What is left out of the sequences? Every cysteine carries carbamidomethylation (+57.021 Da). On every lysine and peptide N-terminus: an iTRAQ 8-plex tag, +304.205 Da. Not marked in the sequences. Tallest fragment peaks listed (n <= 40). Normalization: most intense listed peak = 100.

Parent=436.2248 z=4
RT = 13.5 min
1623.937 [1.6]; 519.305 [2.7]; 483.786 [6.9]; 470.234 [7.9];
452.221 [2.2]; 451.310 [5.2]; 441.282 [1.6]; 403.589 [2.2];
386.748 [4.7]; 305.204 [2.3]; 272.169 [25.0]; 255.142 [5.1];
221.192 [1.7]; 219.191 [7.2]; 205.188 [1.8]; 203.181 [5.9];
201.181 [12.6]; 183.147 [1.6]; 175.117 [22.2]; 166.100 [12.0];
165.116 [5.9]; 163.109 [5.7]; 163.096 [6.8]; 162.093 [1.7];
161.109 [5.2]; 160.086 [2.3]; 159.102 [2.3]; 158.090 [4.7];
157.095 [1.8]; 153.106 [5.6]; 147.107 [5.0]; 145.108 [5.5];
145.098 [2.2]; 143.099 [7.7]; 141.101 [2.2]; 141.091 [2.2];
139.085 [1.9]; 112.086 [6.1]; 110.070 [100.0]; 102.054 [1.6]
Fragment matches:
175.117,y1 +R
272.169,y2 +P
386.748,b4^2
483.786,b6^2 +HG
519.305,b7^2 +A
158.090,y1-17
255.142,y2-17
470.234,y4-98
102.054,imm(E)
110.070,imm(H)
112.086,imm(R-17)
Hits:
  TRPLHGAHES(+79.97)PR, probability 99%
Modifications: phosphorylation on S10 | Calculated mass: 1740.8728 Da | Precursor error: -1.5 ppm | Matched intensity: 60% | Stretches of unproven order: T1-L4, H5-G6, H8-S10

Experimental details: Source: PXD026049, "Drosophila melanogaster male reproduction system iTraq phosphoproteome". Source organism: Drosophila melanogaster. Protein cleavage by trypsin. The measurements used Q Exactive HF as the mass spectrometer and HCD for fragmentation.